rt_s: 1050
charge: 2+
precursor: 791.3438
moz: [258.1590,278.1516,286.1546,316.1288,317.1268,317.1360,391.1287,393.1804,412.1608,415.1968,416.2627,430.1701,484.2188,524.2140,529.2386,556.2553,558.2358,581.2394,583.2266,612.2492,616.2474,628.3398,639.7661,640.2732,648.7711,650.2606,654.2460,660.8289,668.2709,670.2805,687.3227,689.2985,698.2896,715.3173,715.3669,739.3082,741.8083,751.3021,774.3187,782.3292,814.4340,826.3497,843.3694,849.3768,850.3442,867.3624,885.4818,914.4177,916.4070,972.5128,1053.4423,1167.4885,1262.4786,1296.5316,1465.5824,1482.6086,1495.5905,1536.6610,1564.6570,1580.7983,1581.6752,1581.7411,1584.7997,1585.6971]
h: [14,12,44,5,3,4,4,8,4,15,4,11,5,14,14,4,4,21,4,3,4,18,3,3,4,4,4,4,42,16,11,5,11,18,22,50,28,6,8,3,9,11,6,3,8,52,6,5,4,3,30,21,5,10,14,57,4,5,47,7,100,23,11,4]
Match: VWENWQASGMDMK (confidence 0.99)
PTMs: none
Chemical formula: C69H100N18O21S2
Calculated monoisotopic mass: 1580.6752 Da
Share of listed intensity explained: 73%
Backbone bonds with an ion: 11 of 12
Source protein: Peptidase S11 D-alanyl-D-alanine carboxypeptidase 1 (Amuc_1480, B2UL29)
Residues: 294-306
Taxon: Akkermansia muciniphila
What each peak is: a2 (258.16); y2 (278.15); b2 (286.15); internal WE (316.13); internal SGMD (391.13); y3 (393.18); internal WEN-H2O (412.16); b3 (415.20); internal WEN (430.17); y4 (524.21); b4 (529.24); y5 (581.24); internal WENW (616.25); y11-H2O++ (639.77); y11-H2O++ M+1 (640.27); y11++ (648.77); y6-H2O (650.26); y6 (668.27); a5 (687.32); b5-NH3 (698.29); b5 (715.32); y7 (739.31); y12++ (741.81); parent-H2O++ (782.33); b6-NH3 (826.35); b6 (843.37); y8-NH3 (850.34); y8 (867.36); b7 (914.42); y9 (1053.44); y10 (1167.49); y11 (1296.53); y12-NH3 (1465.58); y12 (1482.61); parent (1581.68)
Looks chimeric with: FDFNSSAVSPDQLR/2 at m/z 791.88, with y3 (416.26); y5 (628.34); y6 (715.37); y7 (814.43); y8 (885.48); y9 (972.51)

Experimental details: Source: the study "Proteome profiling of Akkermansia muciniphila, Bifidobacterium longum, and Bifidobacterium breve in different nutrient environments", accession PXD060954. Taxon: Akkermansia muciniphila ATCC BAA-835. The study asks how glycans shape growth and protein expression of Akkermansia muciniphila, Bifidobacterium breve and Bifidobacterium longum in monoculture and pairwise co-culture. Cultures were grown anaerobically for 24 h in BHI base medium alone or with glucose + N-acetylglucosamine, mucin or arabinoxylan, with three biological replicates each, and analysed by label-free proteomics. Sample details: strain: ATCC BAA-835; treatment: monoculture; medium: BHI base medium; material: cell pellet; time: 24 h. Enzyme used for proteolysis: trypsin. Instrument = timsTOF Pro.